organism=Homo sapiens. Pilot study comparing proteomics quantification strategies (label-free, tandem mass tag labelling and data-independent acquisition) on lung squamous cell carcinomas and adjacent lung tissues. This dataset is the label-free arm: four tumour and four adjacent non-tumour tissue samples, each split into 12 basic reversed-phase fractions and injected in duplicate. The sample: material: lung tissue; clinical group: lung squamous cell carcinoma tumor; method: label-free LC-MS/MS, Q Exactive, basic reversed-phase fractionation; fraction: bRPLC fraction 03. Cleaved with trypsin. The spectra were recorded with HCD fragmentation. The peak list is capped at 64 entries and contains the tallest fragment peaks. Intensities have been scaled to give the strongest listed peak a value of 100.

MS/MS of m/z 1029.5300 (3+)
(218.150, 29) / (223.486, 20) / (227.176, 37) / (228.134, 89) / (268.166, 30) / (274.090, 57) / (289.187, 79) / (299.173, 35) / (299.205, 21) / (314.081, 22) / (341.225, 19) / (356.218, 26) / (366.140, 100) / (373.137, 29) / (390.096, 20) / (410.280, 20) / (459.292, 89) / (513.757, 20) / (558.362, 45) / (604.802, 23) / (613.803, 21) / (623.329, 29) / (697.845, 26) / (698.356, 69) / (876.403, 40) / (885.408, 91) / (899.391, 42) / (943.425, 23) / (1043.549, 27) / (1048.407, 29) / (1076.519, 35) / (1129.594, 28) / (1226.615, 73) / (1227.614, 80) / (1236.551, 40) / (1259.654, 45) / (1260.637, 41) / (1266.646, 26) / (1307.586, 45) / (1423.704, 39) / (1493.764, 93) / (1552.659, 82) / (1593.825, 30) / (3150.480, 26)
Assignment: AGVVANDAGDRVTPAVVAYSEN[+0.9840]EEIVGLAAK
Estimated confidence: high, 85%
Calculated monoisotopic mass: 3085.5568 Da | Explained intensity: 46% | Protein match: Heat shock 70 kDa protein 14 (HSPA14, Q0VDF9) | Protein positions: 23-53 | Species: Homo sapiens
Peak annotations:
218.15 → y2
289.19 → y3
459.29 → y5
558.36 → y6
1260.64 → y12
1423.70 → y13
1593.83 → y15
228.13 → b3
698.36 → b8
513.76 → b11^2
1226.62 → b13
613.80 → b13^2
697.85 → b15^2
1493.76 → b16
604.80 → b13-H2O^2
268.17 → internal PAV
1227.61 → b13 isotope